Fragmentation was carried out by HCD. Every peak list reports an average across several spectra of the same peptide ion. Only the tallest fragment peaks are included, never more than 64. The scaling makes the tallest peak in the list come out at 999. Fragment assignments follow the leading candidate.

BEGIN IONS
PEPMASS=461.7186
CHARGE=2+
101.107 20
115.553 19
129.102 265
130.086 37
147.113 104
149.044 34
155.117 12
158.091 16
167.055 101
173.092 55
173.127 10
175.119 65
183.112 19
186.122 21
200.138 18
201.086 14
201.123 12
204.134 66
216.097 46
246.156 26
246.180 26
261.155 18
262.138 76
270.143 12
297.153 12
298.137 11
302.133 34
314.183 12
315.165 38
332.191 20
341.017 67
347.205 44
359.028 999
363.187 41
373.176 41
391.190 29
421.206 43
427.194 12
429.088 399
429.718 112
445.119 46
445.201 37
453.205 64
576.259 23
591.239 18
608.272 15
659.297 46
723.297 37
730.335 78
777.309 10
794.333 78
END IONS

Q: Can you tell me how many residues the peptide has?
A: Length: 8 residues.

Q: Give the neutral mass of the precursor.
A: Neutral mass: 921.423 Da; formula: (m/z − 1.00728) × 2.

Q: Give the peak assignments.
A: 147.11 = y1; 204.13 = y2; 332.19 = y3; 576.26 = y5; 723.30 = y6; 794.33 = y7; 200.14 = b2; 591.24 = b5; 129.10 = y1-H2O; 130.09 = y1-NH3; 186.12 = y2-H2O; 314.18 = y3-H2O; 315.17 = y3-NH3; 659.30 = y6-CH4SO; 730.34 = y7-CH4SO; 777.31 = y7-NH3; 183.11 = b2-NH3; 101.11 = a1; 429.72 = parent-CH4SO²⁺; 453.21 = parent-NH3²⁺

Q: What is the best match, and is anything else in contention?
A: KAM[Oxidation]DEQGK
Probability correct: 99%

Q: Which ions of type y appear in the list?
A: y1, y2, y3, y5, y6 and y7.

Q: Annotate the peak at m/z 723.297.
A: mz=723.297; ion=y6; description=the last 6 residues (MDEQGK), charge 1+